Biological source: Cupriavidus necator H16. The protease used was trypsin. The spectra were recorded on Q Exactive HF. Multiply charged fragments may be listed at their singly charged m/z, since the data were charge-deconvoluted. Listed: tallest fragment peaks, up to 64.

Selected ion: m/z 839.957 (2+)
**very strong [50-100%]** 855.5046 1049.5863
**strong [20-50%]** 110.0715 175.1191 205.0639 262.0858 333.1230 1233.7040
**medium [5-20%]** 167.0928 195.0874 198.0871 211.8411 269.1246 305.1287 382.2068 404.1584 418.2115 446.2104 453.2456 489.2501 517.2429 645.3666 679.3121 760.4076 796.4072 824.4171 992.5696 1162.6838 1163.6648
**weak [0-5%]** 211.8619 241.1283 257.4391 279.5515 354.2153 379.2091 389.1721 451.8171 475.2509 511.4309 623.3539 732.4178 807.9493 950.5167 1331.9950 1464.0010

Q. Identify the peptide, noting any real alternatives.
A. {"M[+15.9949]GGAIALGHPLGATGAIR": "high, 99%"}

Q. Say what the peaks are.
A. 175.1191 -> y1, 645.3666 -> y7, 855.5046 -> y9, 992.5696 -> y10, 1049.5863 -> y11, 1162.6838 -> y12, 1233.7040 -> y13, 205.0639 -> b2, 262.0858 -> b3, 333.1230 -> b4, 446.2104 -> b5, 517.2429 -> b6, 824.4171 -> b9, 198.0871 -> b3-CH4SO, 269.1246 -> b4-CH4SO, 382.2068 -> b5-CH4SO, 453.2456 -> b6-CH4SO, 623.3539 -> b8-CH4SO, 760.4076 -> b9-CH4SO, 305.1287 -> a4, 418.2115 -> a5, 489.2501 -> a6, 167.0928 -> int GH-CO, 195.0874 -> int GH, 379.2091 -> int ALGH, 110.0715 -> imm. H